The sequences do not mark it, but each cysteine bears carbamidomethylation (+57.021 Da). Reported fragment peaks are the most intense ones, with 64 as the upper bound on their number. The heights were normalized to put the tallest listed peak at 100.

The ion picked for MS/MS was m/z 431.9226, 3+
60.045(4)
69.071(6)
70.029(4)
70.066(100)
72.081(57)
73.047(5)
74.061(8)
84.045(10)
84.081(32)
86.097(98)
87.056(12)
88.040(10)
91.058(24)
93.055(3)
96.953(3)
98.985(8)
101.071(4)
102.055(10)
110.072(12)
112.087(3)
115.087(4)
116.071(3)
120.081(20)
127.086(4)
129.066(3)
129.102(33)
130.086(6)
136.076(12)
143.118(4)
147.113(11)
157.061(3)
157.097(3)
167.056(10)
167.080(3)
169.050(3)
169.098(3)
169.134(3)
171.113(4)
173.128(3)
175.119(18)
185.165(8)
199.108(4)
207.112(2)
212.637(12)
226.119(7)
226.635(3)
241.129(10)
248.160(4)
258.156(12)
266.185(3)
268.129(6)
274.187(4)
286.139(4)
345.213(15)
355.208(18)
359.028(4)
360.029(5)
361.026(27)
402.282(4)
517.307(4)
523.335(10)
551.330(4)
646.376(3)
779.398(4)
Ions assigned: y(1)+ 147.113, y(1)++ 74.061, y(2)+ 248.160, y(3)+ 345.213, y(6)+ 646.376, b(2)+ 258.156, b(3)+ 355.208, b(4)++ 226.635, b(5)+ 551.330, y(1)-H2O+ 129.102, y(1)-NH3+ 130.086, y(2)-NH3++ 116.071, b(2)-NH3+ 241.129, a(5)+ 523.335, PT-CO internal 171.113, PT internal 199.108, PST-H2O internal 268.129, PST internal 286.139, S immonium 60.045, P immonium 70.066, V immonium 72.081, K-NH3 immonium 84.081, L/I immonium 86.097, R-NH3 immonium 112.087
Putative peptide: TRPPVPSTIPTK
P(correct): 99%
Other possibilities: n/a
PTMs: none
Formula: C58H100N16O17
Theoretical neutral mass: 1292.7452 Da
Error: +0.6 ppm
Intensity explained: 61%
Backbone bonds with an ion: 8 of 11
Stretches of unproven order: T1-R2, S7-I9

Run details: enzyme=trypsin. Fragmentation was carried out by HCD.